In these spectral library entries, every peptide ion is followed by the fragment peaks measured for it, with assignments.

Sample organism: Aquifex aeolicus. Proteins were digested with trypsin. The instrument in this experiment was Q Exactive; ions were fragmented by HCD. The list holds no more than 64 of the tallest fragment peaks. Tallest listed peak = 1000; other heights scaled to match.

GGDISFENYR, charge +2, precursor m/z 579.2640
    m=987.510 i=57
    m=945.458 i=51
    m=943.425 i=82
    m=942.426 i=72
    m=928.453 i=89 <y7>
    m=922.452 i=52
    m=874.502 i=30
    m=858.468 i=114
    m=851.431 i=33
    m=844.413 i=48
    m=815.367 i=1000 <y6>
    m=800.452 i=33
    m=798.346 i=26 <y6-NH3>
    m=797.356 i=72 <y6-H2O>
    m=795.361 i=54
    m=759.395 i=41
    m=745.380 i=133
    m=728.335 i=330 <y5>
    m=681.349 i=59
    m=648.295 i=49
    m=630.358 i=54
    m=581.267 i=153 <y4>
    m=559.311 i=71
    m=542.785 i=59
    m=515.330 i=34
    m=475.003 i=62
    m=452.225 i=85 <y3>
    m=435.199 i=31 <y3-NH3>
    m=420.993 i=27
    m=418.995 i=40
    m=357.176 i=30
    m=357.069 i=92
    m=355.070 i=59
    m=338.183 i=36 <y2>
    m=317.107 i=54
    m=315.166 i=135
    m=299.062 i=34
    m=298.139 i=82
    m=297.155 i=39
    m=285.009 i=26
    m=260.196 i=29
    m=244.165 i=41
    m=244.092 i=60 <internal EN>
    m=239.094 i=35
    m=235.107 i=64 <internal SF>
    m=230.077 i=322 <b3>
    m=229.117 i=39 <internal DI>
    m=227.103 i=83
    m=226.081 i=33 <internal EN-H2O>
    m=216.097 i=41 <internal EN-CO>
    m=215.139 i=61
    m=214.118 i=34
    m=213.086 i=27
    m=207.112 i=160 <internal SF-CO>
    m=201.123 i=180 <internal IS>
    m=199.107 i=52
    m=186.124 i=134
    m=185.092 i=47
    m=183.112 i=35 <internal IS-H2O>
    m=175.119 i=125 <y1>
    m=173.128 i=30 <internal IS-CO>
    m=169.097 i=79
    m=167.055 i=73
    m=158.092 i=47 <y1-NH3>
Chance of being right: 99%

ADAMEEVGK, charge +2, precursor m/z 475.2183
    m=878.391 i=410 <y8>
    m=860.381 i=42 <y8-H2O>
    m=787.361 i=35
    m=763.365 i=1000 <y7>
    m=747.388 i=181
    m=723.370 i=46
    m=709.358 i=45
    m=692.328 i=779 <y6>
    m=686.320 i=46
    m=638.327 i=58
    m=634.306 i=74
    m=622.323 i=44
    m=576.198 i=72
    m=575.303 i=68
    m=567.290 i=41
    m=561.288 i=950 <y5>
    m=560.241 i=53
    m=543.277 i=182 <y5-H2O>
    m=539.280 i=38
    m=532.244 i=30
    m=489.200 i=33 <internal MEEV>
    m=461.168 i=148 <internal AMEE>
    m=444.693 i=65
    m=432.245 i=238 <y4>
    m=415.181 i=28 <internal EEVG>
    m=414.234 i=95 <y4-H2O>
    m=390.131 i=145 <internal MEE>
    m=377.202 i=42
    m=358.161 i=51 <internal EEV>
    m=346.668 i=57 <y6++>
    m=343.162 i=143
    m=340.150 i=44 <internal EEV-H2O>
    m=332.128 i=62 <internal AME>
    m=315.166 i=146
    m=313.152 i=38
    m=309.155 i=45
    m=303.202 i=425 <y3>
    m=297.156 i=77
    m=295.140 i=337
    m=261.090 i=97 <internal ME>
    m=259.090 i=117 <internal EE>
    m=258.143 i=35
    m=258.108 i=421 <b3>
    m=244.093 i=646
    m=240.097 i=86 <b3-H2O>
    m=237.123 i=50
    m=231.170 i=138
    m=230.113 i=100 <a3>
    m=229.118 i=98 <internal EV>
    m=216.098 i=45
    m=215.139 i=41
    m=212.102 i=67
    m=204.134 i=518 <y2>
    m=203.085 i=123 <internal AM>
    m=201.123 i=119 <internal EV-CO>
    m=187.107 i=42 <y2-NH3>
    m=187.071 i=882 <b2>
    m=186.124 i=104 <y2-H2O>
    m=186.087 i=29
    m=183.112 i=54
    m=175.118 i=45
    m=175.090 i=172 <internal AM-CO>
    m=173.129 i=361
    m=159.076 i=665 <a2>
Chance of being right: 99%

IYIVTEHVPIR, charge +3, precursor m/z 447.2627
    m=950.542 i=308 <y8>
    m=851.472 i=663 <y7>
    m=750.424 i=203 <y6>
    m=691.388 i=35
    m=679.373 i=65
    m=665.347 i=48
    m=663.350 i=259
    m=625.405 i=30
    m=621.382 i=336 <y5>
    m=613.848 i=94 <y10++>
    m=603.323 i=60
    m=599.349 i=252
    m=580.311 i=54
    m=566.294 i=40
    m=550.265 i=241
    m=532.317 i=231 <y9++>
    m=517.253 i=31
    m=506.271 i=43
    m=486.267 i=207
    m=484.324 i=222 <y4>
    m=475.774 i=251 <y8++>
    m=467.221 i=89 <internal VTEH>
    m=466.769 i=31 <y8-H2O++>
    m=435.238 i=84
    m=431.087 i=114
    m=429.087 i=45
    m=426.240 i=318 <y7++>
    m=385.256 i=500 <y3>
    m=376.221 i=52 <internal YIV>
    m=375.714 i=53 <y6++>
    m=371.240 i=72
    m=368.230 i=40 <y3-NH3>
    m=368.156 i=75 <internal TEH>
    m=366.710 i=40 <y6-H2O++>
    m=361.026 i=1000
    m=359.028 i=256
    m=344.994 i=32
    m=343.015 i=79
    m=341.019 i=31
    m=311.195 i=149 <y5++>
    m=302.166 i=63
    m=296.197 i=34
    m=277.154 i=365 <b2>
    m=267.109 i=34 <internal EH>
    m=263.139 i=83
    m=249.159 i=861 <a2>
    m=244.165 i=55
    m=237.134 i=30 <internal HV>
    m=229.118 i=204
    m=225.042 i=63
    m=223.064 i=106
    m=213.160 i=122 <internal IV>
    m=211.144 i=37 <internal PI>
    m=201.123 i=767 <internal VT>
    m=187.108 i=41
    m=185.165 i=281 <internal IV-CO>
    m=183.149 i=42 <internal PI-CO>
    m=183.113 i=81 <internal VT-H2O>
    m=175.119 i=159 <y1>
    m=173.128 i=101 <internal VT-CO>
    m=169.051 i=36
    m=168.055 i=32
    m=167.055 i=103
    m=167.033 i=30
Chance of being right: 99%

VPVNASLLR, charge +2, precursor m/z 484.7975
    m=869.521 i=242 <y8>
    m=827.366 i=175
    m=772.468 i=595 <y7>
    m=756.382 i=110
    m=740.382 i=299
    m=724.336 i=95
    m=723.324 i=152
    m=718.349 i=96
    m=699.405 i=146
    m=697.354 i=131
    m=693.358 i=180
    m=673.399 i=1000 <y6>
    m=667.343 i=305
    m=659.327 i=309
    m=643.394 i=124
    m=626.305 i=146
    m=598.280 i=153
    m=576.289 i=438
    m=566.289 i=196
    m=559.357 i=176 <y5>
    m=555.367 i=69
    m=527.236 i=91
    m=488.320 i=150 <y4>
    m=464.237 i=97
    m=451.268 i=278
    m=435.264 i=625 <y8++>
    m=422.215 i=69
    m=410.692 i=625
    m=390.210 i=198
    m=388.218 i=99
    m=378.693 i=246
    m=373.209 i=166
    m=363.189 i=77
    m=350.205 i=111
    m=347.183 i=146
    m=330.165 i=75
    m=323.145 i=109
    m=319.173 i=86
    m=311.171 i=85 <internal PVN>
    m=299.659 i=174
    m=288.203 i=123 <y2>
    m=284.172 i=98
    m=258.145 i=78
    m=249.160 i=101
    m=248.160 i=135
    m=245.128 i=72
    m=245.096 i=152
    m=227.175 i=120
    m=217.133 i=112
    m=215.139 i=79
    m=211.143 i=73
    m=201.123 i=101
    m=200.139 i=91
    m=199.181 i=543
    m=197.128 i=491 <b2>
    m=195.088 i=185
    m=187.071 i=117
    m=183.149 i=107
    m=181.097 i=68
    m=177.102 i=419
    m=175.119 i=427 <y1>
    m=173.128 i=68
    m=169.133 i=642 <a2>
    m=159.076 i=103
Chance of being right: 99%

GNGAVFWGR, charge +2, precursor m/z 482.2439
    m=923.394 i=149
    m=859.405 i=163
    m=830.444 i=424
    m=792.417 i=373 <y7>
    m=736.396 i=130
    m=735.383 i=295 <y6>
    m=734.432 i=580
    m=733.387 i=265
    m=712.360 i=152
    m=693.394 i=611
    m=664.358 i=834 <y5>
    m=635.375 i=265
    m=604.346 i=276
    m=580.312 i=474
    m=575.301 i=129
    m=567.353 i=283
    m=565.288 i=1000 <y4>
    m=535.735 i=219
    m=512.249 i=161
    m=508.219 i=131
    m=492.281 i=354
    m=488.307 i=215
    m=454.267 i=199
    m=418.218 i=287 <y3>
    m=415.723 i=494
    m=404.684 i=157
    m=375.228 i=140
    m=372.685 i=133
    m=360.229 i=141
    m=355.162 i=149
    m=319.198 i=195
    m=289.134 i=130
    m=283.141 i=226
    m=283.104 i=248 <b4-NH3>
    m=276.156 i=227
    m=272.126 i=207
    m=258.145 i=157
    m=255.108 i=475
    m=243.134 i=160
    m=232.141 i=180 <y2>
    m=231.098 i=421
    m=229.118 i=176
    m=229.093 i=277 <b3>
    m=227.102 i=203
    m=215.139 i=278
    m=212.066 i=158 <b3-NH3>
    m=203.102 i=433
    m=201.123 i=567
    m=199.180 i=224
    m=199.107 i=145
    m=197.128 i=134
    m=187.086 i=130
    m=187.070 i=149
    m=185.165 i=142
    m=183.113 i=504
    m=175.119 i=356 <y1>
    m=173.055 i=145
    m=172.071 i=241 <b2>
    m=171.112 i=169
    m=170.059 i=132
    m=159.091 i=856 <imm. W>
    m=159.076 i=434
    m=157.133 i=132
    m=155.045 i=137 <b2-NH3>
Chance of being right: 99%

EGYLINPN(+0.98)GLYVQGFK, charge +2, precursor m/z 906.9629
    m=1489.740 i=59
    m=1350.711 i=112 <y12>
    m=1291.672 i=527
    m=1290.671 i=449
    m=1237.619 i=262 <y11>
    m=1220.602 i=77 <y11-NH3>
    m=1219.612 i=71
    m=1193.612 i=57
    m=1130.545 i=55
    m=1123.577 i=1000 <y10>
    m=1116.506 i=52
    m=1106.555 i=71 <y10-NH3>
    m=1105.567 i=102
    m=1094.548 i=208
    m=1032.571 i=70
    m=1026.525 i=401 <y9>
    m=931.484 i=134
    m=911.500 i=234 <y8>
    m=892.470 i=83
    m=890.466 i=51
    m=889.479 i=71
    m=816.456 i=120
    m=773.389 i=72
    m=741.395 i=74 <y6>
    m=704.370 i=72
    m=703.377 i=106
    m=646.336 i=102
    m=645.322 i=110 <internal PN(+0.98)GLYV>
    m=594.288 i=73
    m=578.335 i=92 <y5>
    m=577.266 i=60
    m=576.305 i=62 <b5>
    m=562.296 i=96 <y10++>
    m=560.228 i=67
    m=548.313 i=67 <a5>
    m=546.258 i=54 <internal PN(+0.98)GLY>
    m=539.332 i=336
    m=531.287 i=55
    m=479.262 i=109 <y4>
    m=475.218 i=68
    m=463.220 i=222 <b4>
    m=462.237 i=61 <y4-NH3>
    m=459.227 i=52
    m=445.208 i=132 <b4-H2O>
    m=435.224 i=157 <a4>
    m=418.200 i=72
    m=417.212 i=112
    m=416.261 i=108
    m=392.183 i=111
    m=351.203 i=159 <y3>
    m=350.134 i=584 <b3>
    m=334.177 i=103 <y3-NH3>
    m=332.125 i=84 <b3-H2O>
    m=329.193 i=74
    m=327.204 i=76
    m=304.130 i=76
    m=293.113 i=115
    m=229.119 i=100
    m=228.134 i=60 <internal IN>
    m=197.129 i=113
    m=187.072 i=94 <b2>
    m=183.149 i=61
    m=175.119 i=69
    m=169.134 i=105
Chance of being right: 99%